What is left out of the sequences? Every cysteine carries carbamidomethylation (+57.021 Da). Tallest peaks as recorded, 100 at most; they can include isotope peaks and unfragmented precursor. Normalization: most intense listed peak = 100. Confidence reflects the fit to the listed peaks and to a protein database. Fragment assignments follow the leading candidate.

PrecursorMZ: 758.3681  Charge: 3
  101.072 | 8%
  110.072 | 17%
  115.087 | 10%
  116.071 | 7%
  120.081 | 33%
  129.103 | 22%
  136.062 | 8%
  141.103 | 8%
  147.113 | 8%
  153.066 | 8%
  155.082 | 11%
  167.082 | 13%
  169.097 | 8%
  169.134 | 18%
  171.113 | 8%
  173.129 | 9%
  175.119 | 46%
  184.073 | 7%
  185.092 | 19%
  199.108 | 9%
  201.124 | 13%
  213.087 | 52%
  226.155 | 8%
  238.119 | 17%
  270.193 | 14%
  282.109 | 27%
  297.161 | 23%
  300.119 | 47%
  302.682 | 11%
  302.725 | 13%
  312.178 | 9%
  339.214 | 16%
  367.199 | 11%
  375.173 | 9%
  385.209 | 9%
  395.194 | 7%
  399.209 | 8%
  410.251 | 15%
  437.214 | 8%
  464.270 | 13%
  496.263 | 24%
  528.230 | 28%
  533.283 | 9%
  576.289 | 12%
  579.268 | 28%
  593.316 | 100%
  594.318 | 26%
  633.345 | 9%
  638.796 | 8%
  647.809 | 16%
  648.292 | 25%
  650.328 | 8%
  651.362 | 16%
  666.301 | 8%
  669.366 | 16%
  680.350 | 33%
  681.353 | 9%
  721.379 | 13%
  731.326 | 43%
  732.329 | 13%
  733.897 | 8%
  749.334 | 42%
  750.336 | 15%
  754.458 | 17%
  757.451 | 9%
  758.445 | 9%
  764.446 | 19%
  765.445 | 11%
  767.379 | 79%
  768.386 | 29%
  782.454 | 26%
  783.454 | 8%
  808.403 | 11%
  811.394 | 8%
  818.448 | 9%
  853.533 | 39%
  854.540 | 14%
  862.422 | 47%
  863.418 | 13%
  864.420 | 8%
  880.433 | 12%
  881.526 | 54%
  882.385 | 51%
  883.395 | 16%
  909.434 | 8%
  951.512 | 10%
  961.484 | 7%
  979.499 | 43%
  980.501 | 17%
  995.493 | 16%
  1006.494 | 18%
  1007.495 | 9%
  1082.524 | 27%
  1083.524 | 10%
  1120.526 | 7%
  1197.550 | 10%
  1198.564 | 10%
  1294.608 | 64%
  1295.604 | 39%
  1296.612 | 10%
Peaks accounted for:
m/z 593.316: y5+
m/z 767.379: y7+
m/z 1294.608: y12+
m/z 881.526: b9-H3PO4+
m/z 213.087: int PD
m/z 862.422: b8-H2O+
m/z 300.119: int PDS
m/z 175.119: y1+
m/z 979.499: b9+
m/z 749.334: b7-H2O+
m/z 1295.604: y12+ M+1
m/z 680.350: y6+
m/z 768.386: y7+ M+1
m/z 528.230: int PDSLD
m/z 579.268: b5+
m/z 282.109: int PDS-H2O
m/z 1082.524: y10+
m/z 594.318: y5+ M+1
m/z 782.454: b8-H3PO4+
m/z 648.292: b6-H2O+
m/z 496.263: y4+
m/z 297.161: y5++
m/z 185.092: int SP
m/z 110.072: imm H
m/z 980.501: b9+ M+1
m/z 339.214: b3-H3PO4+
m/z 669.366: b7-H3PO4+
m/z 647.809: y12++
m/z 995.493: y9+
m/z 750.336: b7-H2O+ M+1
m/z 410.251: b4-H3PO4+
m/z 270.193: b2+
m/z 167.082: int SP-H2O
m/z 863.418: b8-H2O+ M+1
m/z 201.124: int SL
m/z 576.289: y5-NH3+
m/z 880.433: b8+
m/z 1197.550: y11+
m/z 1296.612: y12+ M+2
m/z 951.512: a9+
m/z 1198.564: y11+ M+1
m/z 1083.524: y10+ M+1
m/z 375.173: b7-H2O++
m/z 681.353: y6+ M+1
m/z 173.129: int SL-CO
m/z 312.178: y2+
m/z 864.420: b8-H2O+ M+2
m/z 666.301: b6+
m/z 783.454: b8-H3PO4+ M+1
m/z 399.209: y3+
m/z 638.796: y12-H2O++
m/z 961.484: b9-H2O+
Top candidate: RLS[+79.9663]AASTIVPDSLDSSPPSHR (99%)
Chemical formula: C92H154N29O36P; Theoretical neutral mass: 2272.0849 Da; Precursor mass error: -1.1 ppm; Share of listed intensity explained: 66%; Bonds covered: 15 of 20; Neutral mass: 2272.082 Da; Order not shown by the fragments: R1-L2, S3-A5, T7-I8, L13-D14

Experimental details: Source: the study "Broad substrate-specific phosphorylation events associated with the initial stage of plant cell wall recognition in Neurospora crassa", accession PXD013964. Biological source: Neurospora crassa. Instrument | Q Exactive.